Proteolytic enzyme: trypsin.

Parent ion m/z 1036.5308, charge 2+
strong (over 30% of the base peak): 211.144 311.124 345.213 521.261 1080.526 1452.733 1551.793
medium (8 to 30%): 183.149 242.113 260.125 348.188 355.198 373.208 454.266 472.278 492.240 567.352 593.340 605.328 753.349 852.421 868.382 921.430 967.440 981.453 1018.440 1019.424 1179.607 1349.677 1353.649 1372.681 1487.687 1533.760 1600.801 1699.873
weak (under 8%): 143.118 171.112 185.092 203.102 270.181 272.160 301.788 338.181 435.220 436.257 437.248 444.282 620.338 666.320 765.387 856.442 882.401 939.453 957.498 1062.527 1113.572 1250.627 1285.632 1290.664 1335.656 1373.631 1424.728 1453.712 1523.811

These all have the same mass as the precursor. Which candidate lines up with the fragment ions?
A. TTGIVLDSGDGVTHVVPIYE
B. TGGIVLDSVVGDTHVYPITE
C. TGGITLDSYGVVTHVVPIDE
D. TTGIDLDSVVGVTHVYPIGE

A fits best.

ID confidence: 99%
Labelled peaks:
- b16, 1551.793
- y4, 521.261
- y2, 311.124
- int PI, 211.144
- a4, 345.213
- b15, 1452.733
- int PI-CO, 183.149
- b4, 373.208
- y14, 1487.687
- b3-H2O, 242.113
- y15, 1600.801
- b3, 260.125
- b5, 472.278
- y16, 1699.873
- b14, 1353.649
- y13, 1372.681
- b5-H2O, 454.266
- b16-H2O, 1533.760
- b6-H2O, 567.352
- b4-H2O, 355.198
- y12, 1285.632
- a5, 444.282
- int VTHV, 437.248
- b2, 203.102
- int TGI, 272.160
- int GI-CO, 143.118
- y10, 1113.572
- int GIV, 270.181
- a16, 1523.811
- y5, 620.338
- y8, 957.498
- int GI, 171.112
- b2-H2O, 185.092
- a15, 1424.728
- int VTH, 338.181
- y7, 856.442
- b14-H2O, 1335.656